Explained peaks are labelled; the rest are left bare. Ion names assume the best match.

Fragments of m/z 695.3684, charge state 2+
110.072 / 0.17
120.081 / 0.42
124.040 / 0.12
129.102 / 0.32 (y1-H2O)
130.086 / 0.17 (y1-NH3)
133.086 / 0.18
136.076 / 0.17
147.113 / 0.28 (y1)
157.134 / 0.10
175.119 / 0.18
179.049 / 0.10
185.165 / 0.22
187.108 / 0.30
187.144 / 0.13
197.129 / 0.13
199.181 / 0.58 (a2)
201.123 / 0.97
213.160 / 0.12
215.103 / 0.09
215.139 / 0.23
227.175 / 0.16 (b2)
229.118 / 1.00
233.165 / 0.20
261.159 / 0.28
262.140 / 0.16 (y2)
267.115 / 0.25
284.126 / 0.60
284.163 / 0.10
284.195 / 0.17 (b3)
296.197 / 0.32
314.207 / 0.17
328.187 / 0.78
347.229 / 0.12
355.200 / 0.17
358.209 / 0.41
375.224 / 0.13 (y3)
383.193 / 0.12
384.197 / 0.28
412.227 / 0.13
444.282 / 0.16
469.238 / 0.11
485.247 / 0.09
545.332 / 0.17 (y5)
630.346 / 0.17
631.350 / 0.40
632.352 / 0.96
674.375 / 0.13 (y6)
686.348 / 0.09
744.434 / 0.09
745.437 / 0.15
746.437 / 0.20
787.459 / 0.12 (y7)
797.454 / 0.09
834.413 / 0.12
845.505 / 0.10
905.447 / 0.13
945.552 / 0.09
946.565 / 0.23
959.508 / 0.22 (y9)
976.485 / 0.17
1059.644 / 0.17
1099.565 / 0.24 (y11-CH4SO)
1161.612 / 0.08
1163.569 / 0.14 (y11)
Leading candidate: LLGM(+15.99)GDIEGLLDK 0.99
PTMs: oxidation on M4
Formula: C60H104N14O21S
Precursor mass error: +0.1 ppm
Share of listed intensity explained: 20%
Cleavages seen: 9 of 12
Observed mass: 1388.722 Da
Order not shown by the fragments: G5-D6, G9-L10

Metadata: The study covers Spodoptera frugiperda and Trichoplusia ni. Recorded for this sample: strain: Sf21; material: cells; extract: tryptic peptides, high pH reversed-phase prefractionated; method: MaxQuant Andromeda peak list, HCD FTMS. Digested with trypsin. Where isotope peaks gave a fragment's charge, it was converted to its singly charged m/z.